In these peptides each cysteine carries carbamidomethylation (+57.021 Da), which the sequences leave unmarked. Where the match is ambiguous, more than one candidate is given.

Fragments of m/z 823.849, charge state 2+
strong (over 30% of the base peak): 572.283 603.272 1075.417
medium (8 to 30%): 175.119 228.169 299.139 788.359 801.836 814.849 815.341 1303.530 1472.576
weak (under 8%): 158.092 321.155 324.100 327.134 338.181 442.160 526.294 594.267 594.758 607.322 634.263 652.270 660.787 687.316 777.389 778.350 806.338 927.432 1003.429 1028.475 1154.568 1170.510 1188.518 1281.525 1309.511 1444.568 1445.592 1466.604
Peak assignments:
175.119,y1
338.181,y2
572.283,y4
687.316,y5
788.359,y6
603.272,y9 2+
660.787,y10 2+
327.134,b2
442.160,b3
1075.417,b8
1309.511,b10
1472.576,b11
158.092,y1-NH3
321.155,y2-NH3
927.432,y7-NH3
1028.475,y8-NH3
1188.518,y9-NH3
594.267,y9-H2O 2+
594.758,y9-NH3 2+
1303.530,y10-NH3
652.270,y10-NH3 2+
1466.604,y11-NH3
299.139,a2
1281.525,a10
814.849,precursor-H2O 2+
815.341,precursor-NH3 2+
Putative IDs:
1. YYDCTRTDSFYR (confidence 99%)
Elemental formula: C72H99N19O24S
Monoisotopic mass: 1645.6831 Da
Bond coverage: 7 of 11
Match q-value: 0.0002
Measured neutral mass: 1645.683 Da
Order not shown by the fragments: C4-R6, S9-F10

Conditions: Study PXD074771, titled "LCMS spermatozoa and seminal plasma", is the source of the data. Sample source (organism): Equus caballus. Paired proteomic comparison of seminal plasma and spermatozoa fractions obtained from the same ejaculates of adult stallions. The aim is to compare abundance-based functional specialization between the two semen compartments. Sample details: material: seminal plasma. Protein cleavage by trypsin. Precursors were fragmented using HCD; instrument: Q Exactive HF.